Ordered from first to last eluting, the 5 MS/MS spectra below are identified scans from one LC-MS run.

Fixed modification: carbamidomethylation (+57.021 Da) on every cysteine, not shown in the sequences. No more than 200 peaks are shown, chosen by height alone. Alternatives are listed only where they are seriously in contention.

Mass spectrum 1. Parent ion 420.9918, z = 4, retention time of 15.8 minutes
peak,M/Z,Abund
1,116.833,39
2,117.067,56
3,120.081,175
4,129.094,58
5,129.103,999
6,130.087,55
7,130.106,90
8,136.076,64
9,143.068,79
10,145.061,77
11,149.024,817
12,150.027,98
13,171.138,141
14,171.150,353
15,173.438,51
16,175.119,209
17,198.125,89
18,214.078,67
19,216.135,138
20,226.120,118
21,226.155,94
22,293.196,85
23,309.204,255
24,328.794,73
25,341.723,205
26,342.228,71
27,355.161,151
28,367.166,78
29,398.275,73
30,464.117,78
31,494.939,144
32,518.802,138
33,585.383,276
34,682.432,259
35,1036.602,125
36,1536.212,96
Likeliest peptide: VVGSSSKPQEPPKGKR - probable
Ions assigned: 175.12 = y1; 585.38 = y5; 293.20 = y5²⁺; 682.43 = y6; 341.72 = y6²⁺; 1036.60 = y9; 518.80 = y9²⁺; 494.94 = y14³⁺; 342.23 = y3-H2O; 171.15 = a2; 355.16 = internal PQE

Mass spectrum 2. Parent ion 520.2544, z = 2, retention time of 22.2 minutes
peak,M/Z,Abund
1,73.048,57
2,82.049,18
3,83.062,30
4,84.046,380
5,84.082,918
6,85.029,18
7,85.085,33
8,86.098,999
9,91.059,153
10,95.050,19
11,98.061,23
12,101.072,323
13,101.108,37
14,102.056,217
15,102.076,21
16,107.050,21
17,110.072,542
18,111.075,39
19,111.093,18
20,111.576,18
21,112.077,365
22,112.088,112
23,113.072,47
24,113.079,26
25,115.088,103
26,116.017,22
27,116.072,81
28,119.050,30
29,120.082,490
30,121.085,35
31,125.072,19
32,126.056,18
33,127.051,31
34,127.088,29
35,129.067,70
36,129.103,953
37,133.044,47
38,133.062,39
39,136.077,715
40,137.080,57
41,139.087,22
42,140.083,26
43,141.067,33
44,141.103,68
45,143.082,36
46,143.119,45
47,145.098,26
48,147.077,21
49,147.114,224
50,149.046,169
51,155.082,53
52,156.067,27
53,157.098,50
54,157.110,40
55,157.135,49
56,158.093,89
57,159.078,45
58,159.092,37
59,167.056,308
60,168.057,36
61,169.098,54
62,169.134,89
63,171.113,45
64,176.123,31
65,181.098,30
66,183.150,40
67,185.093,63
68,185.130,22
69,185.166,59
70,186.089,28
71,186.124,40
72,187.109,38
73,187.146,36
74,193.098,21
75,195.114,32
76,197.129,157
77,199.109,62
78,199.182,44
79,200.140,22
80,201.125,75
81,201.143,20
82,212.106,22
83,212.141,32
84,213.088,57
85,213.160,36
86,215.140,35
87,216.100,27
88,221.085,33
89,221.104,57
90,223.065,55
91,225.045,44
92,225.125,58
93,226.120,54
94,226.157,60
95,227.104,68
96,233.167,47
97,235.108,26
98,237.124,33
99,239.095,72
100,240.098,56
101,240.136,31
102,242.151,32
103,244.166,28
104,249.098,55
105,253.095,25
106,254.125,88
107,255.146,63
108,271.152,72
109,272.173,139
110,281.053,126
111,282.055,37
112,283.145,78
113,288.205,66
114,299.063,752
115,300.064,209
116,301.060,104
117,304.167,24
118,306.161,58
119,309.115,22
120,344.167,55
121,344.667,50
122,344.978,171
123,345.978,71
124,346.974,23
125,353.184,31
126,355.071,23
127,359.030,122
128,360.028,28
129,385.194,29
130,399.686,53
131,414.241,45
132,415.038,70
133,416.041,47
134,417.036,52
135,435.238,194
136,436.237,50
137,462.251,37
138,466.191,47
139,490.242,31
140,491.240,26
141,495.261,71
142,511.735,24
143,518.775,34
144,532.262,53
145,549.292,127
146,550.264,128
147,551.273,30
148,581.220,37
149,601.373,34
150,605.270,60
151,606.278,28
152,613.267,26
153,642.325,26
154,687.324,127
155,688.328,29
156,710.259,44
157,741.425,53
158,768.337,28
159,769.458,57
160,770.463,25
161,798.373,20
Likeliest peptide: (pyro)-QLQHDYPR - secure
Ions assigned: 272.17 = y2; 435.24 = y3; 550.26 = y4; 687.32 = y5; 344.17 = y5²⁺; 225.13 = b2; 353.18 = b3; 490.24 = b4; 605.27 = b5; 768.34 = b6; 157.11 = y1-H2O; 158.09 = y1-NH3; 255.15 = y2-NH3; 399.69 = y6-NH3²⁺; 84.05 = a1; 197.13 = a2; 462.25 = a4; 86.10 = immonium L/I; 101.07 = immonium Q; 110.07 = immonium H; 112.09 = immonium R-NH3; 136.08 = immonium Y; 102.08 = immonium Q+i; 111.08 = immonium H+i; 137.08 = immonium Y+i; 344.67 = y5²⁺+i; 551.27 = y4+i; 606.28 = b5+i; 688.33 = y5+i

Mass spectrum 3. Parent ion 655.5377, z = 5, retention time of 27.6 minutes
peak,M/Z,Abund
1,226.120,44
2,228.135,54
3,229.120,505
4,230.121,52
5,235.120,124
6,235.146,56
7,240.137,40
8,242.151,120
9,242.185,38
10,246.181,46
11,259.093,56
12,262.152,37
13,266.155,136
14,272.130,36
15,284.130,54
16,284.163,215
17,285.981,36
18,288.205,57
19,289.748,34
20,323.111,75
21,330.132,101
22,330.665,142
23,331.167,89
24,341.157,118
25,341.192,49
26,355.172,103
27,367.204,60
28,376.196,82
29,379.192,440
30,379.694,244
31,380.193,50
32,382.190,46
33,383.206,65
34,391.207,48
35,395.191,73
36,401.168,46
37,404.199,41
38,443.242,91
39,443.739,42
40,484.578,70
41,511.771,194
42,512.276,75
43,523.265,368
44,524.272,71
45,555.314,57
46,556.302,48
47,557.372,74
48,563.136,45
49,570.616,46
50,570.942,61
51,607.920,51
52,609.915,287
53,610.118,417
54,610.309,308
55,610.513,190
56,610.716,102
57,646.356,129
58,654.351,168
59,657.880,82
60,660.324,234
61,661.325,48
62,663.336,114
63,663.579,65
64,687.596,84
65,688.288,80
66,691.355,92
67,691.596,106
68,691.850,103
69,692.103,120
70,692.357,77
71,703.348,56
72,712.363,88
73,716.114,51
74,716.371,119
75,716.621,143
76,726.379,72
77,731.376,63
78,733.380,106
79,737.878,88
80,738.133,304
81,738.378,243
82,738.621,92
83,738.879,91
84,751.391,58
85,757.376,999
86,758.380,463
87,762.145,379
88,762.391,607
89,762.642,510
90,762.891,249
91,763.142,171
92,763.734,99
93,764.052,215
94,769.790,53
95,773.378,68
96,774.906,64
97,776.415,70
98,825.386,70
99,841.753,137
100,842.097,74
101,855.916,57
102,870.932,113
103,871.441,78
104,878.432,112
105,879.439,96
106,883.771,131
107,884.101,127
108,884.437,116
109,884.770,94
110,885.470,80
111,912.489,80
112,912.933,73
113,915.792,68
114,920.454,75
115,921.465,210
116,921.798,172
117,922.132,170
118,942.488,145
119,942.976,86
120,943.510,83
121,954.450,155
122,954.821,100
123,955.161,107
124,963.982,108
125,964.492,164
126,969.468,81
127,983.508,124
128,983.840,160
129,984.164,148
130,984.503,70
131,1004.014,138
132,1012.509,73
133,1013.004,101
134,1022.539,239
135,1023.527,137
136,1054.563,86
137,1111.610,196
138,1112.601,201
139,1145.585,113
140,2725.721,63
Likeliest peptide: VEPSVLQVNRDVLDEESRADHKPHFNSR - probable
Ions assigned: 262.15 = y2; 376.20 = y3; 523.27 = y4; 660.32 = y5; 330.67 = y5²⁺; 757.38 = y6; 379.19 = y6²⁺; 885.47 = y7; 443.24 = y7²⁺; 1022.54 = y8; 511.77 = y8²⁺; 726.38 = y12²⁺; 484.58 = y12³⁺; 570.62 = y14³⁺; 912.93 = y15²⁺; 969.47 = y16²⁺; 883.77 = y22³⁺; 921.47 = y23³⁺; 983.51 = y25³⁺; 609.92 = y26⁵⁺; 229.12 = b2; 395.19 = b4-H2O; 284.16 = internal PSV; 382.19 = internal PHF; 230.12 = b2+i; 331.17 = y5²⁺+i; 379.69 = y6²⁺+i; 380.19 = y6²⁺+2i; 512.28 = y8²⁺+i; 524.27 = y4+i; 610.12 = y26⁵⁺+i; 661.33 = y5+i; 758.38 = y6+i; 884.10 = y22³⁺+i; 884.44 = y22³⁺+2i; 884.77 = y22³⁺+3i; 921.80 = y23³⁺+i; 922.13 = y23³⁺+2i; 983.84 = y25³⁺+i

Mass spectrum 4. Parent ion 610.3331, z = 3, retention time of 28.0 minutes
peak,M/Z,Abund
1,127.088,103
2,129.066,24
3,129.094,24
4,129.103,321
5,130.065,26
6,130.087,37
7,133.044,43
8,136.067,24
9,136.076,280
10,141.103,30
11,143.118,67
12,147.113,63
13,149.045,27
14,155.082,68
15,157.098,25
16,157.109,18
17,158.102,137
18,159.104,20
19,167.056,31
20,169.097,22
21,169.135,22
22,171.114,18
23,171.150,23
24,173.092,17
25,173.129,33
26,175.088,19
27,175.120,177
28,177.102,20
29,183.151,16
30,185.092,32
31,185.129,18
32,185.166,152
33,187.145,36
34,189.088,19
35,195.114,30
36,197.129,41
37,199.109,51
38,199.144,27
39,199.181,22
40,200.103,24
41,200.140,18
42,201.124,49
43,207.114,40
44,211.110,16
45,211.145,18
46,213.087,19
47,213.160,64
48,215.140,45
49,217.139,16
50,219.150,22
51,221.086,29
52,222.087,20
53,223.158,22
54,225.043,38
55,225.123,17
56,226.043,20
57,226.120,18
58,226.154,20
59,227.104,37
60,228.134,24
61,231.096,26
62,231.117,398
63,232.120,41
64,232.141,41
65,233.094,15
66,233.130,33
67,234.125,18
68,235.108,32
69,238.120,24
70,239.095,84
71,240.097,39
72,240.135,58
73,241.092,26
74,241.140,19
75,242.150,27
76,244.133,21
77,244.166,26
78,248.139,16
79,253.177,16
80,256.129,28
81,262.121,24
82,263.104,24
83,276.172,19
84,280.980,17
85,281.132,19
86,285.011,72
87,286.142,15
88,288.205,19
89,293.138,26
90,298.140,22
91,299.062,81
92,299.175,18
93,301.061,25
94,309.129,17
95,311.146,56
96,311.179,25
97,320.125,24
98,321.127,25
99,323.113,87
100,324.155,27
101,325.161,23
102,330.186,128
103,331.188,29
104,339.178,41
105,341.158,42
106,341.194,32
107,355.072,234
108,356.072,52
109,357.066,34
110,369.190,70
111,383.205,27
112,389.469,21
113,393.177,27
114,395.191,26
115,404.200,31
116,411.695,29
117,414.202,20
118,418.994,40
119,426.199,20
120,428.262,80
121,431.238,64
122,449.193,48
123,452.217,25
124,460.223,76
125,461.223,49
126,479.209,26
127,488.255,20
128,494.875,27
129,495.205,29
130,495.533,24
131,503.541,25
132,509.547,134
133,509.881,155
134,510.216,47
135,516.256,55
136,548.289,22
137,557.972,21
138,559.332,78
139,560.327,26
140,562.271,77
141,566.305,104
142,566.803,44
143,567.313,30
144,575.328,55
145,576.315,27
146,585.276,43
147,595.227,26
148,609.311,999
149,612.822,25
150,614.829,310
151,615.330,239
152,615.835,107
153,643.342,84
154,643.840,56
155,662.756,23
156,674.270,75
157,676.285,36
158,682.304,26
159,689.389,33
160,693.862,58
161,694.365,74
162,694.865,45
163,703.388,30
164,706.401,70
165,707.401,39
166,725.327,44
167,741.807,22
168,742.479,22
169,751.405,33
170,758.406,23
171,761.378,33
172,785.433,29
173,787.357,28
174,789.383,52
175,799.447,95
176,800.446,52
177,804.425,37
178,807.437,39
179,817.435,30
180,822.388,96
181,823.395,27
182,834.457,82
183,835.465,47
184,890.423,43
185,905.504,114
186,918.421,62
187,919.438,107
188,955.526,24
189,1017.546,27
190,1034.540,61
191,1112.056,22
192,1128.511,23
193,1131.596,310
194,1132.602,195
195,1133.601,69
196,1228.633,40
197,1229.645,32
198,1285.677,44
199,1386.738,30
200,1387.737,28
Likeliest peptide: MVVITGPPEAQFKAQGR - secure
Ions assigned: 175.12 = y1; 232.14 = y2; 431.24 = y4; 559.33 = y5; 706.40 = y6; 834.46 = y7; 905.50 = y8; 1034.54 = y9; 1131.60 = y10; 566.31 = y10²⁺; 1228.63 = y11; 614.83 = y11²⁺; 1285.68 = y12; 643.34 = y12²⁺; 1386.74 = y13; 693.86 = y13²⁺; 231.12 = b2; 330.19 = b3; 157.11 = y1-H2O; 817.44 = y7-NH3; 238.12 = internal TGP-H2O; 256.13 = internal TGP; 298.14 = internal PEA; 324.16 = internal PPE; 395.19 = internal PPEA; 426.20 = internal PEAQ; 232.12 = b2+i; 331.19 = b3+i; 566.80 = y10²⁺+i; 615.33 = y11²⁺+i; 615.84 = y11²⁺+2i; 643.84 = y12²⁺+i; 694.37 = y13²⁺+i; 694.87 = y13²⁺+2i; 707.40 = y6+i; 835.47 = y7+i; 1132.60 = y10+i; 1133.60 = y10+2i; 1229.65 = y11+i; 1387.74 = y13+i

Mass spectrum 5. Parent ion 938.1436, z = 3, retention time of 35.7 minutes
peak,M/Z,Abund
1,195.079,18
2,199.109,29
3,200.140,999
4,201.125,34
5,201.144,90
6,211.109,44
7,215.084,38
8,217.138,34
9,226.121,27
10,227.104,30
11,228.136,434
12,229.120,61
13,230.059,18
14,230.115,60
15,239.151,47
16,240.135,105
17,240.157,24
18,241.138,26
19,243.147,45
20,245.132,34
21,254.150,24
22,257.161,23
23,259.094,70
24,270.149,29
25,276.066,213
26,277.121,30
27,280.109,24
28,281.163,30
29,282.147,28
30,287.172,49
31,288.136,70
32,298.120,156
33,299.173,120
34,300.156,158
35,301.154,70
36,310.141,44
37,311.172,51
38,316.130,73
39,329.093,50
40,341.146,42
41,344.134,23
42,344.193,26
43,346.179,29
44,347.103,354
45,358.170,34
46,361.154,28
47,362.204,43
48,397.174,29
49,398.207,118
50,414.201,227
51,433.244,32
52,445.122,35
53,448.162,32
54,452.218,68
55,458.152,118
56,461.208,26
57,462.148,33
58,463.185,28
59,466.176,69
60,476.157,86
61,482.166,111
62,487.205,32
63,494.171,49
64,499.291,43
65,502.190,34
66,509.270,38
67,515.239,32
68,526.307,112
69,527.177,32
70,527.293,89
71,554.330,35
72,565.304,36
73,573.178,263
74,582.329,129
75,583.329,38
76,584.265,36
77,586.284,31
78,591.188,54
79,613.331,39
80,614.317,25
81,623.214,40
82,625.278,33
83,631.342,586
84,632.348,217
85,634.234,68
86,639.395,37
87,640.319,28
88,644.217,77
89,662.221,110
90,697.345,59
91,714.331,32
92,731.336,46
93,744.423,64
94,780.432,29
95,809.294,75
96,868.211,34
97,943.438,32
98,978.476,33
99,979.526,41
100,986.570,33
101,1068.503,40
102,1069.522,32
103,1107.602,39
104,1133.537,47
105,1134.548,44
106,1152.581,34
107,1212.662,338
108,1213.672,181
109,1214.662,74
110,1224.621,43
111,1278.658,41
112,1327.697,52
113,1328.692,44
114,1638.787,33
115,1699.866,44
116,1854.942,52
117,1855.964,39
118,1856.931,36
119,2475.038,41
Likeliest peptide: NIADLMTQAGVEELDPENKIPTAQKS - probable
Ions assigned: 362.20 = y3; 433.24 = y4; 631.34 = y6; 744.42 = y7; 986.57 = y9; 1212.66 = y11; 1327.70 = y12; 1854.94 = y17; 228.14 = b2; 299.17 = b3; 414.20 = b4; 527.29 = b5; 344.19 = y3-H2O; 613.33 = y6-H2O; 614.32 = y6-NH3; 211.11 = b2-NH3; 281.16 = b3-H2O; 282.15 = b3-NH3; 397.17 = b4-NH3; 509.27 = b5-H2O; 640.32 = b6-H2O; 200.14 = a2; 499.29 = a5; 300.16 = internal IAD; 301.15 = internal TQA; 341.15 = internal PEN; 346.18 = internal LMT; 361.15 = internal MTQ; 398.21 = internal PTAQ; 461.21 = internal DLMT; 487.21 = internal EELD; 582.33 = internal PENKI; 201.14 = a2+i; 583.33 = internal PENKI+i; 632.35 = y6+i; 1213.67 = y11+i; 1328.69 = y12+i

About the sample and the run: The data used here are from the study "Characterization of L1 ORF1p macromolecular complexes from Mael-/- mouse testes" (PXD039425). The specimen is from Mus musculus. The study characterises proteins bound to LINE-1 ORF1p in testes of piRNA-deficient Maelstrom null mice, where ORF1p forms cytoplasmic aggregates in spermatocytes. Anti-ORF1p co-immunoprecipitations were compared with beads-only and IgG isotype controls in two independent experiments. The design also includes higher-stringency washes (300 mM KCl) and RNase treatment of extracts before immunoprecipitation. Sample details: strain: C57BL/6; material: testis extract; genotype: Mael knockout; time: 3 months of age; treatment: anti-ORF1p immunoprecipitation; rnase treatment: none. Digested with trypsin. The measurements used Q Exactive as the mass spectrometer and HCD for fragmentation.